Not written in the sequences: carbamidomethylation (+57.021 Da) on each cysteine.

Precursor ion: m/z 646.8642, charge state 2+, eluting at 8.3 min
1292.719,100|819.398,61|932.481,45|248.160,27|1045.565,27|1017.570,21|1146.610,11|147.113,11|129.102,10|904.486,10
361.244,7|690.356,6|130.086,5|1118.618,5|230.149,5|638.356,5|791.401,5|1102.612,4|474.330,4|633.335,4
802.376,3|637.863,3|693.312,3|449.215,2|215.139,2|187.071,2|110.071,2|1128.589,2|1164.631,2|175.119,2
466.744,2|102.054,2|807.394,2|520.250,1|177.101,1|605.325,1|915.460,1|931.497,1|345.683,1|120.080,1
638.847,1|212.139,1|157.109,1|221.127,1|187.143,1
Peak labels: 147.113 (y1 +K); 248.160 (y2 +T); 361.244 (y3 +I); 474.330 (y4 +I); 449.215 (b3 +RYE); 520.250 (b4 +A); 633.335 (b5 +L); 690.356 (b6 +G); 345.683 (b6++); 819.398 (b7 +E); 932.481 (b8 +I); 466.744 (b8++); 1045.565 (b9 +I); 1146.610 (b10 +T); 129.102 (y1-H2O); 130.086 (y1-NH3); 230.149 (y2-H2O); 802.376 (b7-NH3); 915.460 (b8-NH3); 791.401 (a7); 904.486 (a8); 1017.570 (a9); 1118.618 (a10); 637.863 (prec-H2O++); 638.356 (prec-NH3++); 1292.719 (prec); 187.071 (int GE); 187.143 (int IT-CO); 215.139 (int IT); 102.054 (immonium E)
What it could be:
- RYEALGEIITK	confident
PTMs: none
Chemical formula: C58H97N15O18
Calculated mass: 1291.7136 Da
Mass error: +0.2 ppm
Explained intensity: 94%
Bonds covered: 8 of 10
Order taken from the database: R1-E3

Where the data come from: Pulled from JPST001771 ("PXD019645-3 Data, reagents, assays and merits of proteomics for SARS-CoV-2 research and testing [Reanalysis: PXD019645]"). Conditions of this sample: material: cells. Proteolytic enzyme: trypsin. The peptides were measured on Orbitrap Fusion Lumos.